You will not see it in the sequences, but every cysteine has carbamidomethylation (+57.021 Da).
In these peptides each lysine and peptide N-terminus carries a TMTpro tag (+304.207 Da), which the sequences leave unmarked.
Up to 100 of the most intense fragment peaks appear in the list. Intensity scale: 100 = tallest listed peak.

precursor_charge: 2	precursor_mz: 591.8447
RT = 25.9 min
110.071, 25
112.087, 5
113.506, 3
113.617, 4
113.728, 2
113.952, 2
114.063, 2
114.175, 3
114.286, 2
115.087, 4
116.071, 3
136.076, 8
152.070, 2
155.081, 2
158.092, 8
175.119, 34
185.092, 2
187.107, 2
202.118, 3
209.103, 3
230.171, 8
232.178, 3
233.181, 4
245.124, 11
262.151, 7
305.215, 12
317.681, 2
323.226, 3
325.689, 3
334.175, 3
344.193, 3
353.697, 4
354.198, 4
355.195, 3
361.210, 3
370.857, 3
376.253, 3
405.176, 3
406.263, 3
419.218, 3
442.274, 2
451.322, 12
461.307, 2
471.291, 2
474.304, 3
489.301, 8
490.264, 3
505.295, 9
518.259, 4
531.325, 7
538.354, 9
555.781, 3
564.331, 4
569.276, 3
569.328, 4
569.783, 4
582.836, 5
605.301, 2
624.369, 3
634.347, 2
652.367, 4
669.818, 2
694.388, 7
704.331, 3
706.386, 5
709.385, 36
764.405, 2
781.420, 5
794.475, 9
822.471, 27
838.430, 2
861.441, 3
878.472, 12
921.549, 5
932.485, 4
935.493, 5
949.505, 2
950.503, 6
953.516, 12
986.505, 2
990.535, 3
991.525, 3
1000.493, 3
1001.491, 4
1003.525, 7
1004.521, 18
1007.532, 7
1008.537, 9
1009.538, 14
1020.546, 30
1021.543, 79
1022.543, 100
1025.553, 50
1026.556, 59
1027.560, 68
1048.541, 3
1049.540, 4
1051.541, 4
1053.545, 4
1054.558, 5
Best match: PSYGLVSR
Estimated confidence: almost certain
Mods: only the fixed ones; Elemental formula: C47[13C]7H88N12[15N]2O15; Theoretical neutral mass: 1181.6729 Da; Precursor mass error: +1.6 ppm; Bonds covered: 7 of 7; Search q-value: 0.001; Source protein: Glutamyl-tRNA(Gln) amidotransferase subunit A, mitochondrial (QRSL1, Q9H0R6); Position in protein: 210-217; Protein's organism: Homo sapiens; Observed mass: 1181.675 Da
Fragment ions:
112.09: imm. R-NH3
136.08: imm. Y
158.09: y1-NH3+
175.12: y1+
245.12: y2-NH3+
262.15: y2+
305.22: whole tag
334.18: int(YGL)
344.19: y3-NH3+
461.31: a2+
471.29: b2-H2O+
474.30: y4+
489.30: b2+
531.33: y5+
582.84: precursor-H2O++
624.37: a3+
634.35: b3-H2O+
652.37: b3+
694.39: y6+
709.39: b4+
781.42: y7+
794.48: a5+
822.47: b5+

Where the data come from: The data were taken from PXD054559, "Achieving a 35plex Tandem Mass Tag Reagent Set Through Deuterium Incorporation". The sample analysed here came from Homo sapiens. Sample details: material: cells. The digestion used trypsin. MS/MS fragmentation: HCD.